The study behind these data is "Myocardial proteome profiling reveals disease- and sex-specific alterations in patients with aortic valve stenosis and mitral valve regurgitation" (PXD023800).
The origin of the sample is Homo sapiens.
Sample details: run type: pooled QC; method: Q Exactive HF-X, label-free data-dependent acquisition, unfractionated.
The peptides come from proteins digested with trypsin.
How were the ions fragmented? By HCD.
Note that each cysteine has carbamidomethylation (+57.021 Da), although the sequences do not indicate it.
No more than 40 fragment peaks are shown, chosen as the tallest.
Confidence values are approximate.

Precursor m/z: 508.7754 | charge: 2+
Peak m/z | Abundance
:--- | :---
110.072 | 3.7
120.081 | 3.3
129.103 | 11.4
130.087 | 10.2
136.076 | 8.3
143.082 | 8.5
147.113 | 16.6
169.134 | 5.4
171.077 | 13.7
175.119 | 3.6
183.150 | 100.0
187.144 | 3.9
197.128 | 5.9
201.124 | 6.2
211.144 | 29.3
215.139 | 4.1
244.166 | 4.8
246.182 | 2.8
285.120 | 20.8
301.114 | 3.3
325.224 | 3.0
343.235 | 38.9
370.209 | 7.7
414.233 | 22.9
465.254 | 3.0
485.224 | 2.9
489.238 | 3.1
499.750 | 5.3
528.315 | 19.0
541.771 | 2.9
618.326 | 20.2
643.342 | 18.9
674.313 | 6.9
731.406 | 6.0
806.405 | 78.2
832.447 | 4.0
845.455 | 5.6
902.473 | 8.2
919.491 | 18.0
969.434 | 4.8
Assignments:
y1: 147.113
y2: 246.182
y3: 343.235
y6: 528.315
y7: 643.342
y8: 806.405
y9: 919.491
b2: 211.144
b4: 489.238
b7: 674.313
y1-H2O: 129.103
y1-NH3: 130.087
y3-H2O: 325.224
a2: 183.150
internal PV-CO: 169.134
internal PV: 197.128
internal DGGA: 301.114
Y immonium: 136.076
Rank 1: PIYDGGAPVK [0.99]
Chemical formula: C47H73N11O14; Calculated monoisotopic mass: 1015.5338 Da; Precursor error: +2.4 ppm; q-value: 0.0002; Protein: Titin (TTN, Q8WZ42); Position in protein: 25953-25962; Precursor neutral mass: 1015.536 Da